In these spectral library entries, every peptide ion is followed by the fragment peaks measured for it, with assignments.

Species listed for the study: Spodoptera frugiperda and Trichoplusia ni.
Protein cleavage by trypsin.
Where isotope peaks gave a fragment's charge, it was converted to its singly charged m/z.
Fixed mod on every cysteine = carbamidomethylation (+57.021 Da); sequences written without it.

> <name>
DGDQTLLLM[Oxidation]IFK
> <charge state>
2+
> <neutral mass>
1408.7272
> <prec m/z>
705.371
110.072; 22,
120.081; 67 immonium F,
127.050; 14,
129.102; 48 y1-18,
130.087; 30 y1-17,
133.061; 26,
136.076; 29,
145.061; 33 a2,
147.113; 69 y1,
166.087; 10,
169.133; 12,
173.056; 73 b2,
174.056; 10,
175.119; 22,
180.102; 11,
183.055; 9,
185.092; 11,
197.129; 17 internal TL-18,
198.087; 25,
199.180; 15 internal LL-28,
201.123; 10,
212.103; 12 internal QT-18,
213.087; 15,
215.139; 21 internal TL,
216.098; 16 internal DQ-28,
226.082; 9,
227.175; 17 internal LL,
229.118; 11,
230.114; 10 internal QT,
233.132; 14 internal LM[Oxidation]-28,
244.093; 32 internal DQ,
261.127; 36 internal LM[Oxidation],
263.139; 37,
270.073; 37 b3-18,
272.124; 16,
288.083; 72 b3,
294.181; 100 y2,
305.109; 38,
310.101; 11,
310.212; 21 internal TLL-18,
328.115; 9,
328.224; 13 internal TLL,
329.145; 13,
374.210; 47 internal LLM[Oxidation],
407.265; 34 y3,
416.140; 13 b4,
423.297; 15,
464.142; 9,
482.154; 10,
484.204; 9,
487.298; 12 internal LLLM[Oxidation],
490.306; 32 y4-64,
499.178; 19 b5-18,
517.188; 15 b5,
554.301; 49 y4,
567.242; 11,
603.388; 40 y5-64,
667.385; 57 y5,
716.470; 54 y6-64,
780.469; 67 y6,
829.554; 45 y7-64,
893.555; 36 y7,
930.602; 39 y8-64,
994.599; 28 y8
Reliability: confident, 99%

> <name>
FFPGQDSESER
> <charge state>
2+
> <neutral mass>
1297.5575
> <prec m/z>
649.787
110.072; 15,
120.081; 81 immonium F,
127.087; 5 internal PG-28,
129.103; 17,
130.087; 6,
136.076; 14,
147.113; 14,
155.082; 13 internal PG,
158.092; 5 y1-17,
172.108; 4,
174.067; 25,
175.119; 33 y1,
183.056; 4,
183.113; 2,
187.144; 3,
191.118; 4,
197.129; 3,
213.160; 2,
215.139; 6,
219.113; 2,
223.156; 8,
242.150; 4,
243.109; 3,
243.134; 10,
244.093; 7 internal QD,
249.160; 3,
251.150; 5,
262.138; 6,
267.149; 38 a2,
277.154; 4,
283.140; 10 internal PGQ,
289.133; 4,
294.181; 13,
295.144; 5 b2,
303.108; 3,
313.092; 3,
317.193; 4,
331.102; 3,
343.161; 6,
356.219; 4,
391.195; 9 y3,
398.167; 8 internal PGQD,
405.228; 7,
406.231; 13,
407.272; 4,
520.237; 3 y4,
552.317; 4,
607.268; 25 y5,
614.267; 3,
631.302; 8,
632.291; 11,
702.325; 3,
722.295; 18 y6,
820.400; 4,
832.343; 7 y7-18,
833.329; 4 y7-17,
850.352; 15 y7,
890.349; 5 y8-17,
907.374; 46 y8,
949.455; 3,
987.404; 10 y9-17,
1004.428; 100 y9,
1047.527; 5,
1077.496; 5
Reliability: confident, 99%